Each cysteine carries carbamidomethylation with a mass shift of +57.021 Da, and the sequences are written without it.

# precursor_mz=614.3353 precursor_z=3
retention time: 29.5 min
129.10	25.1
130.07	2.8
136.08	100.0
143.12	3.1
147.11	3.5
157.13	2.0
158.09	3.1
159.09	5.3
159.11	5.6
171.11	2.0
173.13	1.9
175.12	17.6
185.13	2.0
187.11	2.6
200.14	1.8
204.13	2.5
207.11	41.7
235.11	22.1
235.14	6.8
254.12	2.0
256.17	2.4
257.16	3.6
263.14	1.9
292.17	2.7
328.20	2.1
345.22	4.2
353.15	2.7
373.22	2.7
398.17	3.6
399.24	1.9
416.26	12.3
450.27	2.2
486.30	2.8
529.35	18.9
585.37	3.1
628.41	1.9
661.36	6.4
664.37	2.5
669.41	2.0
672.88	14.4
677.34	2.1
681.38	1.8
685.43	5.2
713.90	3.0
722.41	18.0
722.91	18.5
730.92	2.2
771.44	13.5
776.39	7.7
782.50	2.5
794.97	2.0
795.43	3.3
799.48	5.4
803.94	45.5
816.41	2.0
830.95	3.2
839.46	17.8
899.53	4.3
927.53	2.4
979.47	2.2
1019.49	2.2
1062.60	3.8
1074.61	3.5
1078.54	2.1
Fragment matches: 175.12 [y1 +R], 345.22 [y3 +AV], 416.26 [y4 +A], 529.35 [y5 +I], 628.41 [y6 +V], 685.43 [y7 +G], 799.48 [y8 +N], 927.53 [y9 +Q], 1074.61 [y10 +F], 672.88 [y12²⁺ +NR], 722.41 [y13²⁺ +V], 803.94 [y14²⁺ +Y], 839.46 [y15²⁺ +A], 235.11 [b2 +YA], 398.17 [b3 +Y], 158.09 [y1-NH3], 257.16 [y2-NH3], 328.20 [y3-NH3], 399.24 [y4-NH3], 664.37 [y12-NH3²⁺], 713.90 [y13-NH3²⁺], 795.43 [y14-NH3²⁺], 830.95 [y15-NH3²⁺], 207.11 [a2], 143.12 [internal AV-CO], 157.13 [internal IA-CO], 171.11 [internal AV], 185.13 [internal IA], 235.14 [internal YV-CO], 256.17 [internal IAA], 263.14 [internal YV], 136.08 [immonium Y], 722.91 [y13²⁺ isotope]
Shortlist:
1) YAYVNRFQNGVIAAVR 99%
Bond coverage: 13 of 15
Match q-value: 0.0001
Source protein: Uncharacterized protein (RIL182_00919, C7G8T2)
Organism: Roseburia intestinalis
Measured neutral mass: 1839.984 Da
Order not shown by the fragments: N5-R6, A14-V15

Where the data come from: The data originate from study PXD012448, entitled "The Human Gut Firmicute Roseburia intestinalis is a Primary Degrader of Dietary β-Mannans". Biological source: Roseburia intestinalis L1-82. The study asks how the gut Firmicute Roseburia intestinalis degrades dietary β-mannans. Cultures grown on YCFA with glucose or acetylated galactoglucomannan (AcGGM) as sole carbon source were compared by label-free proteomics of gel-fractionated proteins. Digested with trypsin. MS instrument: Q Exactive | fragmentation: HCD.